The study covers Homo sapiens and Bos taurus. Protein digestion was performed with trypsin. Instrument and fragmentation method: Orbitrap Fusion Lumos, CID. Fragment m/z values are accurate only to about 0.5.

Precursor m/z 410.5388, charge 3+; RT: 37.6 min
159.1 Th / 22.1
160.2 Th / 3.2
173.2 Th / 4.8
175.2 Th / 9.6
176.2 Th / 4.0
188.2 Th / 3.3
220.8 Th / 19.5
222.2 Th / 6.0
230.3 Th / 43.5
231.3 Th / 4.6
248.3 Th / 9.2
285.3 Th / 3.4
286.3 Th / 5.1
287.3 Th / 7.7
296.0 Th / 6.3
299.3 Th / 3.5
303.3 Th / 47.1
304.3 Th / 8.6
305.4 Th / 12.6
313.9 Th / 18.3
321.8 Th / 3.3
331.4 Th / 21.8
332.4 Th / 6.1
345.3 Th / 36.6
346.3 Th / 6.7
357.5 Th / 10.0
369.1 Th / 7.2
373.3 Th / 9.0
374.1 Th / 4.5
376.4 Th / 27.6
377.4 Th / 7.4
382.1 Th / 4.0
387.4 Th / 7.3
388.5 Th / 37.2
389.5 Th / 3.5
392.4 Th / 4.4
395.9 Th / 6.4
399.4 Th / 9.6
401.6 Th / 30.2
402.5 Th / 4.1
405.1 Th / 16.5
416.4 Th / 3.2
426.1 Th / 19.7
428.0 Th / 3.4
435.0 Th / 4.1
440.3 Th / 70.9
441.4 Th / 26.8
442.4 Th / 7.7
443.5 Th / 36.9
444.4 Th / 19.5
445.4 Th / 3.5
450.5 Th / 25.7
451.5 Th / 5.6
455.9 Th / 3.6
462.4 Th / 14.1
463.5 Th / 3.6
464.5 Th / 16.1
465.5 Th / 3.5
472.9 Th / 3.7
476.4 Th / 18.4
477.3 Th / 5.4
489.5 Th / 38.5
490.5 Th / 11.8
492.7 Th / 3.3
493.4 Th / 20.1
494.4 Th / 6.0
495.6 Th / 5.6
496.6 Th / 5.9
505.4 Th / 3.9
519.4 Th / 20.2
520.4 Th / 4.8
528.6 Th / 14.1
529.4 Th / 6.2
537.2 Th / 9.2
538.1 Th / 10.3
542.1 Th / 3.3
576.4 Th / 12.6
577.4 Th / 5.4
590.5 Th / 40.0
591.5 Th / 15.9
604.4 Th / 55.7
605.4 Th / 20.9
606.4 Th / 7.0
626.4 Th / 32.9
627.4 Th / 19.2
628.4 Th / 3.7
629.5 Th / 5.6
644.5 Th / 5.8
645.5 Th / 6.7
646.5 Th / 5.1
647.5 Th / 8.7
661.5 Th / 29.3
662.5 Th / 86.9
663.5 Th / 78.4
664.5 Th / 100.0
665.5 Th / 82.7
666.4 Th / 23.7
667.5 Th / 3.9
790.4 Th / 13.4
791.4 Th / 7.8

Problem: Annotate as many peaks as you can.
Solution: 175.2 y1+; 303.3 y2+; 440.3 y3+; 220.8 y3++; 626.4 y4+; 313.9 y4++; 443.5 y6++; 345.3 b1+; 476.4 b2+; 604.4 b3+; 790.4 b4+; 464.5 b5++; 528.6 b6++; 285.3 y2-H2O+; 519.4 b6-H2O++; 576.4 a3+; 159.1 W immonium; 441.4 y3+ isotope; 477.3 b2+ isotope; 605.4 b3+ isotope; 791.4 b4+ isotope

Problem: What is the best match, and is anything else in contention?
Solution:
  [+229.1629]-DMQWHQR - 98%

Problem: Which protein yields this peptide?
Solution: Beta-crystallin B2 (CRYBB2, P43320, Homo sapiens), residues 192 to 198; it is shared, with other genes numbering 1.

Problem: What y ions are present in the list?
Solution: y1, y2, y3, y4 and y6.